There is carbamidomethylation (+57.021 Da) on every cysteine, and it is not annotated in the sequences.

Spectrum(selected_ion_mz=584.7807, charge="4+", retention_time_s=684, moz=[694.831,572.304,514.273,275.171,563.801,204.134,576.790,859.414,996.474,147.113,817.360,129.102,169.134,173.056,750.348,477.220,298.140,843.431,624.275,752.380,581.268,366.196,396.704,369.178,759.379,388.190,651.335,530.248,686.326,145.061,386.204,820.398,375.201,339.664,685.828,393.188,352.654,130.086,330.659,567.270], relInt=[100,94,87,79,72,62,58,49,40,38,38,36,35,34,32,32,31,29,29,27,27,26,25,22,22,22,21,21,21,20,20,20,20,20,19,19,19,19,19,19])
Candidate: (carb)-EGKHEPVQPSAHHSAEPAEAGK
Confidence: confident
PTMs: carbamylation on the N-terminus; Calculated mass: 2335.0941 Da; Neutral mass: 2335.094 Da
Explained peaks: y1-H2O at 129.10, y1-NH3 at 130.09, a1 at 145.06, y1 at 147.11, b1 at 173.06, y2 at 204.13, y3 at 275.17, int(AEP) at 298.14, b6-NH3^2 at 352.65, int(AEPA) at 369.18, y4-H2O at 386.20, int(PSAH) at 393.19, b4-H2O at 477.22, int(PSAHH) at 530.25, y11^2 at 567.27, y6 at 572.30, b5 at 624.28, y14-H2O^2 at 685.83, y14-H2O^2+i at 686.33, y14^2 at 694.83, y15-NH3^2 at 750.35, b7 at 820.40, y9 at 859.41, y10 at 996.47

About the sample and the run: Sample origin: Homo sapiens. The sample: clinical group: histologically normal; time: adult; material: CD4+ T cells; extract: basic reversed-phase peptide fractionation; method: basic reversed-phase fractionation, LTQ Orbitrap Elite; fraction: 04. Proteins were digested with trypsin. How were the ions fragmented? By HCD.